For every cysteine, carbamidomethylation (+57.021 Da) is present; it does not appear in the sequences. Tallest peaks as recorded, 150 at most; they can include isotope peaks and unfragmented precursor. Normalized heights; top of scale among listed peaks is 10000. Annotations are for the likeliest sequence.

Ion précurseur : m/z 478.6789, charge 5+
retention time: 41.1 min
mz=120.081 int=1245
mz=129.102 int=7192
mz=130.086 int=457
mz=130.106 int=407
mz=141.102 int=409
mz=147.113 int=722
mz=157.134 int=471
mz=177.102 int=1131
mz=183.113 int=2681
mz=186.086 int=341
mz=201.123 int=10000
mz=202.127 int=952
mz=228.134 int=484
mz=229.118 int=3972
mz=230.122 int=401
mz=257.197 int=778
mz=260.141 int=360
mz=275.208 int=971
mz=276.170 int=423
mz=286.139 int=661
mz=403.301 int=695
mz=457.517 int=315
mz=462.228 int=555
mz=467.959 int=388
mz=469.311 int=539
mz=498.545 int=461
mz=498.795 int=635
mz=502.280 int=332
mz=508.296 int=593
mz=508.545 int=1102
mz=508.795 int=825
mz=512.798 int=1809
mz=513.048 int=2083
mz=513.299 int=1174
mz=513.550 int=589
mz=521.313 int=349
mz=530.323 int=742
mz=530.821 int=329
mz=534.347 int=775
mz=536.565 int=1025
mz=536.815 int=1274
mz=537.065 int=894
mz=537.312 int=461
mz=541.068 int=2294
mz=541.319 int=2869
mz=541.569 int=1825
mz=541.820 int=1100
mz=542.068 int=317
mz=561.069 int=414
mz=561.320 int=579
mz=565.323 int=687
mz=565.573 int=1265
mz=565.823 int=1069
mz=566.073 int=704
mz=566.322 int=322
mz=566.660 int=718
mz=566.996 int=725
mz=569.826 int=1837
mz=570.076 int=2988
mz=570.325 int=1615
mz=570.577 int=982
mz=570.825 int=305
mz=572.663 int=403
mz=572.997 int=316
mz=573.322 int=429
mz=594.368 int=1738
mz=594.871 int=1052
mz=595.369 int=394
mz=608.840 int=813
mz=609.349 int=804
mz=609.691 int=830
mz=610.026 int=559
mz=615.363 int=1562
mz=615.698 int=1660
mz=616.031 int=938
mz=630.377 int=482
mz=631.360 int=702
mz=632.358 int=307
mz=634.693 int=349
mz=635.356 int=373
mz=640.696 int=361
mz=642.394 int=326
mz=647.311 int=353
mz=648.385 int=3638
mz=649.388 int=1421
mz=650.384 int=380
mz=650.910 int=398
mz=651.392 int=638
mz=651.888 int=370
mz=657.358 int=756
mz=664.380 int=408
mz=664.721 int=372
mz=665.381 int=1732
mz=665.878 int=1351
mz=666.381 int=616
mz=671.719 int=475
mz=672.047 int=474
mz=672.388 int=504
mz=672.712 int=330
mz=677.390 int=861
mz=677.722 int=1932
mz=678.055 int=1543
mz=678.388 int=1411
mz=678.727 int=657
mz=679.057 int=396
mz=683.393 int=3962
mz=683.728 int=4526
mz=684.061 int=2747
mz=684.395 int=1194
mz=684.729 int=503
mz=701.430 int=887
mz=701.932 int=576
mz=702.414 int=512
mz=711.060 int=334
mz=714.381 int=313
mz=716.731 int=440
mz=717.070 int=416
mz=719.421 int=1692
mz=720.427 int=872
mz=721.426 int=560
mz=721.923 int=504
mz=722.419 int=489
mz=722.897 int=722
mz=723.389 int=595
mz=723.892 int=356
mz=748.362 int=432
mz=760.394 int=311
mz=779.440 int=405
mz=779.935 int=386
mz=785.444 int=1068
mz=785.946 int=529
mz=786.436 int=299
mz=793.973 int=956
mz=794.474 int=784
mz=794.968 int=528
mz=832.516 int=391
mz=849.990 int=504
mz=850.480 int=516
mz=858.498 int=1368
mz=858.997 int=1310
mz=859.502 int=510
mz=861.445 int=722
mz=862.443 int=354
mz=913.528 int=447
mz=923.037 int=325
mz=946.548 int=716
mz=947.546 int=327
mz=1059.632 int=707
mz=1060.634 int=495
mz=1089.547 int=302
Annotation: Imm-F 120.081 | y1-H2O+ 129.102 | y1-NH3+ 130.086 | y1-H2O+ isotope 130.106 | y1+ 147.113 | internal-GQ 186.086 | a2+ 201.123 | a2+ isotope 202.127 | internal-LN 228.134 | b2+ 229.118 | b2+ isotope 230.122 | y2-H2O+ 257.197 | internal-MK 260.141 | y2+ 275.208 | internal-FK 276.170 | internal-DLG 286.139 | y3+ 403.301 | y12+++ 467.959 | internal-IKLN 469.311 | internal-NMKK 502.280 | y9++ 530.323 | y9++ isotope 530.821 | y4+ 534.347 | y15+++ 572.663 | y15+++ isotope 572.997 | y10++ 594.368 | y10++ isotope 594.871 | y10++ 2nd isotope 595.369 | y16+++ 615.363 | y16+++ isotope 615.698 | y16+++ 2nd isotope 616.031 | y5-NH3+ 631.360 | y5-NH3+ isotope 632.358 | y11-NH3++ 642.394 | y5+ 648.385 | y5+ isotope 649.388 | y11++ 650.910 | b6-NH3+ 657.358 | y17+++ 664.380 | y17+++ isotope 664.721 | y18+++ 683.393 | y18+++ isotope 683.728 | y18+++ 2nd isotope 684.061 | y18+++ 3rd isotope 684.395 | y12++ 701.430 | y12++ isotope 701.932 | y6+ 719.421 | y6+ isotope 720.427 | y6+ 2nd isotope 721.426 | b14++ 779.440 | b14++ isotope 779.935 | y14++ 793.973 | y14++ isotope 794.474 | y14++ 2nd isotope 794.968 | y7+ 832.516 | y15-NH3++ 849.990 | y15++ 858.498 | y15++ isotope 858.997 | y15++ 2nd isotope 859.502 | y16-H2O++ 913.528 | y8+ 946.548 | y8+ isotope 947.546 | y9+ 1059.632 | y9+ isotope 1060.634 | b10+ 1089.547
Likeliest peptide: LDLGFKEGQTIKLNIANMKKK
ID confidence: confident, 99%
Calculated monoisotopic mass: 2388.3563 Da; Explained intensity: 52%; Protein's organism: Homo sapiens; Precursor neutral mass: 2388.358 Da; Order not shown by the fragments: L1-D2, G8-Q9

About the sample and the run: The sample analysed here came from Homo sapiens. Protein digestion was performed with trypsin. The fragments were produced by HCD.